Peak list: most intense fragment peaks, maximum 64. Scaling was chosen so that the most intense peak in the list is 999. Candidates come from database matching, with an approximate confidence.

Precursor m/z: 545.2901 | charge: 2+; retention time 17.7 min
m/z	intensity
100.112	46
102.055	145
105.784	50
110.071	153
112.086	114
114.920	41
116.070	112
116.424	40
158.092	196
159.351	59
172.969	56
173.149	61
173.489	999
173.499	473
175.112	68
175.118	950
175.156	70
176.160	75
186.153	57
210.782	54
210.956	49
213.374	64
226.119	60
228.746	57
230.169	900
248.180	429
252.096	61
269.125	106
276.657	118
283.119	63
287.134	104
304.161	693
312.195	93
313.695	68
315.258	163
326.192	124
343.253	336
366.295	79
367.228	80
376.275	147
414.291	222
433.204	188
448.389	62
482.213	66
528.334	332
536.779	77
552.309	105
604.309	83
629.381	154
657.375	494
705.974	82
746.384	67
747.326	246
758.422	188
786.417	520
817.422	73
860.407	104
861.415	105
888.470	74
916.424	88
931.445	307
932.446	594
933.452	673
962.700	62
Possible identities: {"(+229.16)-IANEEER": 0.98}
Calculated monoisotopic mass: 1088.5665 Da; Precursor mass error: -0.8 ppm; Cleavages seen: 6 of 6; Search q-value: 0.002; Observed mass: 1088.566 Da
Annotated peaks: y1 at 175.118 | y2 at 304.161 | y3 at 433.204 | y6 at 747.326 | b1 at 343.253 | b2 at 414.291 | b3 at 528.334 | b4 at 657.375 | b5 at 786.417 | y1-NH3 at 158.092 | y2-NH3 at 287.134 | a1 at 315.258 | a4 at 629.381 | a5 at 758.422 | precursor-NH3++ at 536.779 | imm. E at 102.055 | imm. R-NH3 at 112.086 | whole tag at 230.169

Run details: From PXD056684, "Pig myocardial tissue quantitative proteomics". Organism(s): Sus scrofa domesticus. Protease: trypsin. Acquisition: HCD on Orbitrap Fusion.